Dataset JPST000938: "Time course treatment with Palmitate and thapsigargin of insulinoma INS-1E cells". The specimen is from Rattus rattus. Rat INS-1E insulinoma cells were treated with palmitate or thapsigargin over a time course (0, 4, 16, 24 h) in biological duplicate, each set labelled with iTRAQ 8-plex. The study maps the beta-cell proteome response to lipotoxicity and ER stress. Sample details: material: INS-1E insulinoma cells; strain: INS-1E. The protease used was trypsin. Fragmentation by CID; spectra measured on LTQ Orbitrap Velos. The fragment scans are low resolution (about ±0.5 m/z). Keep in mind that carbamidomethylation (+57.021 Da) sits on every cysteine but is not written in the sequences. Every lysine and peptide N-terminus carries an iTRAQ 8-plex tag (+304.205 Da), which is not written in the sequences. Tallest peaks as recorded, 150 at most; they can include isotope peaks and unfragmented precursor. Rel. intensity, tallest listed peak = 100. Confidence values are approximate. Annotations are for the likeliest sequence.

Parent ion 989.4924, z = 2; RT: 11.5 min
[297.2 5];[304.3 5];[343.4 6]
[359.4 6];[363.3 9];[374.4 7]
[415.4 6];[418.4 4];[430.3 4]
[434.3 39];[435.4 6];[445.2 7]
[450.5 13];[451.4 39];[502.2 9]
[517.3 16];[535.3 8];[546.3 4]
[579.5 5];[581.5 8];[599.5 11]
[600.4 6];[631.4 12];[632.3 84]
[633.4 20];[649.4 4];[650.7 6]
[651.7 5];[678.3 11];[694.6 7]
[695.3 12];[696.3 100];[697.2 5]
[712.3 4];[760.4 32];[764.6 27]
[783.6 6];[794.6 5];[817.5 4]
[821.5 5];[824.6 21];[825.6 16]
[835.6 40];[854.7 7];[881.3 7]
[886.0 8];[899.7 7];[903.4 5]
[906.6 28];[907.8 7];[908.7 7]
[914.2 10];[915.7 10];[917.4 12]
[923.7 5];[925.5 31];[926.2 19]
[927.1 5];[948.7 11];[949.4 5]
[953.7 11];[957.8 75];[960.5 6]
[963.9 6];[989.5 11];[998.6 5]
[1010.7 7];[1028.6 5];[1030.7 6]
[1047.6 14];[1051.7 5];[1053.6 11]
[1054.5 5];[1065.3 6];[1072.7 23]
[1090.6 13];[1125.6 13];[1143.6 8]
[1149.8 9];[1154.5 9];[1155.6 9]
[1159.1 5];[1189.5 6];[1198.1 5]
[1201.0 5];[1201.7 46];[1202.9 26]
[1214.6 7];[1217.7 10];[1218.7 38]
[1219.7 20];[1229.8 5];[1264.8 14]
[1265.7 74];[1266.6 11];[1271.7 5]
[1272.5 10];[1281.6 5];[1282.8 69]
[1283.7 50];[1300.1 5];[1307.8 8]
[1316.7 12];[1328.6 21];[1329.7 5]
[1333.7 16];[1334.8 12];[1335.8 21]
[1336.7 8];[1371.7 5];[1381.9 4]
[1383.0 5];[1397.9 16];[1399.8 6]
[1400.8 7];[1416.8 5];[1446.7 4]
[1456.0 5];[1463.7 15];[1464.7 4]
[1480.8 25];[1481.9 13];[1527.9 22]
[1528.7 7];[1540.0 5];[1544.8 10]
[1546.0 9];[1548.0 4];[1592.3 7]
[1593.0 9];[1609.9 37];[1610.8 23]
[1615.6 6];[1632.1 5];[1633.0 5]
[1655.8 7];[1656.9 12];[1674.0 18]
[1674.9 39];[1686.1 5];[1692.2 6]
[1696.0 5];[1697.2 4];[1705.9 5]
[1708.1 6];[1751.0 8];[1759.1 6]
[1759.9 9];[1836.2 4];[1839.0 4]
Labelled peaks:
434.3	b1
435.4	b1 isotope
451.4	y1
579.5	y2
581.5	b2
678.3	b3-H2O
696.3	b3
697.2	b3 isotope
764.6	y4
817.5	y5-H2O
824.6	b4
835.6	y5
906.6	y6
925.5	b5
1053.6	y7
1072.7	b6
1125.6	b7-H2O
1143.6	b7
1154.5	y8
1214.6	b8
1265.7	y9-NH3
1266.6	y9-NH3 isotope
1282.8	y9
1283.7	y9 isotope
1328.6	b9
1329.7	b9 isotope
1371.7	a10
1397.9	y10
1399.8	b10
1544.8	y11
1546.0	y11 isotope
Matches:
1. EM(+15.99)DQTM(+15.99)AANAQK, probability 99%
Mods: oxidation on M2 and oxidation on M6
Elemental formula: C66[13C]14H136N22[15N]2O29S2
Calculated mass: 1976.9757 Da
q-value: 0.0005